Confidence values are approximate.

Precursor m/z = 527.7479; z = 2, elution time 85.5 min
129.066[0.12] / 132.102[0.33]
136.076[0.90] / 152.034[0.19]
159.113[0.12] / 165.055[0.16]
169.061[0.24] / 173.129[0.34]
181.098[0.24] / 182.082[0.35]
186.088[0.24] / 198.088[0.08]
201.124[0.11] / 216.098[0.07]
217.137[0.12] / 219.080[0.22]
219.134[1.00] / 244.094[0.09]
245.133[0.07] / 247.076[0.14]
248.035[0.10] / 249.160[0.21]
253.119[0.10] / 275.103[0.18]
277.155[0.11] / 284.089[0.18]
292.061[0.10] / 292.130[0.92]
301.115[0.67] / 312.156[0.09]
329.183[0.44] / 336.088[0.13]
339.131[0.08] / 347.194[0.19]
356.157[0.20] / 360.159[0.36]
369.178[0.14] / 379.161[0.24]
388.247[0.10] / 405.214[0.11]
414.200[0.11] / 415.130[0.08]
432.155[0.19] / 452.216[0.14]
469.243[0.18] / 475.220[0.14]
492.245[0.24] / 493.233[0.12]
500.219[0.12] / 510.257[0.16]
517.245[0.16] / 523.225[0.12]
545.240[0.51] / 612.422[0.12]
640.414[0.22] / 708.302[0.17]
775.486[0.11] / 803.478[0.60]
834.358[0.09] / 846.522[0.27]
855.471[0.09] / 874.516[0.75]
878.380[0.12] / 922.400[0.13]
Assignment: GQDMLYQSL - almost certain
Molecular formula: C45H71N11O16S
Calculated monoisotopic mass: 1053.4801 Da
Precursor error: +1.1 ppm
Intensity explained: 46%
Measured neutral mass: 1053.481 Da
Fragment matches:
129.066[0.12] = ? / 132.102[0.33] = y1
136.076[0.90] = imm(Y) / 152.034[0.19] = ?
159.113[0.12] = ? / 165.055[0.16] = ?
169.061[0.24] = b2-NH3 / 173.129[0.34] = ?
181.098[0.24] = ? / 182.082[0.35] = ?
186.088[0.24] = b2 / 198.088[0.08] = ?
201.124[0.11] = y2-H2O / 216.098[0.07] = ?
217.137[0.12] = ? / 219.080[0.22] = ?
219.134[1.00] = y2 / 244.094[0.09] = ?
245.133[0.07] = ? / 247.076[0.14] = ?
248.035[0.10] = ? / 249.160[0.21] = ?
253.119[0.10] = ? / 275.103[0.18] = ?
277.155[0.11] = ? / 284.089[0.18] = b3-NH3
292.061[0.10] = ? / 292.130[0.92] = ?
301.115[0.67] = b3 / 312.156[0.09] = ?
329.183[0.44] = y3-H2O / 336.088[0.13] = ?
339.131[0.08] = ? / 347.194[0.19] = y3
356.157[0.20] = ? / 360.159[0.36] = DML internal
369.178[0.14] = ? / 379.161[0.24] = YQS internal
388.247[0.10] = ? / 405.214[0.11] = LYQ internal
414.200[0.11] = ? / 415.130[0.08] = b4-NH3
432.155[0.19] = b4 / 452.216[0.14] = ?
469.243[0.18] = ? / 475.220[0.14] = ?
492.245[0.24] = y4-H2O / 493.233[0.12] = y4-NH3
500.219[0.12] = ? / 510.257[0.16] = y4
517.245[0.16] = a5 / 523.225[0.12] = DMLY internal
545.240[0.51] = b5 / 612.422[0.12] = ?
640.414[0.22] = ? / 708.302[0.17] = b6
775.486[0.11] = ? / 803.478[0.60] = ?
834.358[0.09] = ? / 846.522[0.27] = ?
855.471[0.09] = ? / 874.516[0.75] = ?
878.380[0.12] = ? / 922.400[0.13] = ?
Likely co-fragmented peptide: SLLRGIYAY, charge 2, m/z 528.30; its peaks: 182.082 -> y1, 253.119 -> y2, 640.414 -> b6, 803.478 -> b7, 855.471 -> y7, 874.516 -> b8

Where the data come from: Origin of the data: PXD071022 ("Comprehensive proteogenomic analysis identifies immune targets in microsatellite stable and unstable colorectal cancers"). The material is from Homo sapiens. The sample: material: primary tumor tissue (colon); clinical group: gastrointestinal stromal tumor; extract: HLA class I peptides (W6/32 immunoprecipitation). Was there a digestion step? No, the peptides were measured without protease treatment. Instrument | Orbitrap Ascend.